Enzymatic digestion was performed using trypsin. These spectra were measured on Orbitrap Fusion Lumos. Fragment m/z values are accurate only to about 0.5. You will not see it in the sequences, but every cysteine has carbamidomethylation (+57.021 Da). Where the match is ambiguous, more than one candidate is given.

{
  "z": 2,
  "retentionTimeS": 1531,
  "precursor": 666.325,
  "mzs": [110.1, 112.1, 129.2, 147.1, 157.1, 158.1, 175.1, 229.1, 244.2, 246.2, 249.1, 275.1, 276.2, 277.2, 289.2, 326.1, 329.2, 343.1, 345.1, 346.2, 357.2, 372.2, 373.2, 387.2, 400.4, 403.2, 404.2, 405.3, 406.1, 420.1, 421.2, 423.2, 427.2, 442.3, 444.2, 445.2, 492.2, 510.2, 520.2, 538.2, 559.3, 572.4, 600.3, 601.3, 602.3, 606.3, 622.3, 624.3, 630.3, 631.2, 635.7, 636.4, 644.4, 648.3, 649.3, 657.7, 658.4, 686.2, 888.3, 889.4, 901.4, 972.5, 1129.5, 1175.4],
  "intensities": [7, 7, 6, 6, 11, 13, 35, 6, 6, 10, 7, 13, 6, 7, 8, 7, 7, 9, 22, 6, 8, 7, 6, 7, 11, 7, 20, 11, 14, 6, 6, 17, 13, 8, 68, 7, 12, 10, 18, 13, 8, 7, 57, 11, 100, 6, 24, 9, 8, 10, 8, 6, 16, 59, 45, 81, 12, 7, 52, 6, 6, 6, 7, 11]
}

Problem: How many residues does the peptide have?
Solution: 12 amino acid residues.

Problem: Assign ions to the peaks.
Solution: 175.1 is y1 +R; 246.2 is y2 +A; 888.3 is y8; 538.2 is y10^2 +AD; 1175.4 is y11 +T; 329.2 is b3 +RTA; 444.2 is b4 +D; 572.4 is b5 +Q; 686.2 is b6 +N; 901.4 is b8 +NT; 972.5 is b9 +A; 157.1 is y1-18; 158.1 is y1-17; 229.1 is y2-17; 343.1 is y3-17; 427.2 is b4-17; 129.2 is a1; 1129.5 is a11; 657.7 is precursor-18^2; 445.2 is b4 iso1; 889.4 is y8 iso1

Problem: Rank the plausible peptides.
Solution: RTADQNNTANAR
Confidence: 99%

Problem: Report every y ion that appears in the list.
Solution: y1, y2, y8, y10 and y11.

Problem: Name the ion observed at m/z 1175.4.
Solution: m/z 1175.4 is due to y11, that is, the last 11 residues (TADQNNTANAR), charge 1+.

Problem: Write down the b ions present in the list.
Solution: b3, b4, b5, b6, b8 and b9.